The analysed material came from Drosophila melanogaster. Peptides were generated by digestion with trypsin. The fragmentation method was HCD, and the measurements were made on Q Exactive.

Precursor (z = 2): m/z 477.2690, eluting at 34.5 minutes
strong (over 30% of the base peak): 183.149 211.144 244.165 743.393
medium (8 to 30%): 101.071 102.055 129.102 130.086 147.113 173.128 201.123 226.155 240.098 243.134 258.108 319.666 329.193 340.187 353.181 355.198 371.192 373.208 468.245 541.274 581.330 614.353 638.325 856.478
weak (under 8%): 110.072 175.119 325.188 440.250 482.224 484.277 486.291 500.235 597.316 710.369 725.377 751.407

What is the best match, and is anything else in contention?
PLEQIEPK
P(correct): 99%

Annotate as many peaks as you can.
Q immonium: 101.071
E immonium: 102.055
y1-18: 129.102
y1-17: 130.086
y1: 147.113
a2: 183.149
b2: 211.144
y2-18: 226.155
int(EQ-18): 240.098
int(LE): 243.134
y2: 244.165
int(EQ): 258.108
b3: 340.187
int(LEQ-18): 353.181
y3-18: 355.198
int(LEQ): 371.192
y3: 373.208
a4: 440.250
b4: 468.245
int(LEQI): 484.277
y4: 486.291
int(EQIE): 500.235
b5: 581.330
y5: 614.353
b6: 710.369
y6-18: 725.377
y6: 743.393
y7: 856.478

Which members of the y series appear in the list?
y1, y2, y3, y4, y5, y6 and y7.

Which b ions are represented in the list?
b2, b3, b4, b5 and b6.

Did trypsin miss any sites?
Zero missed sites.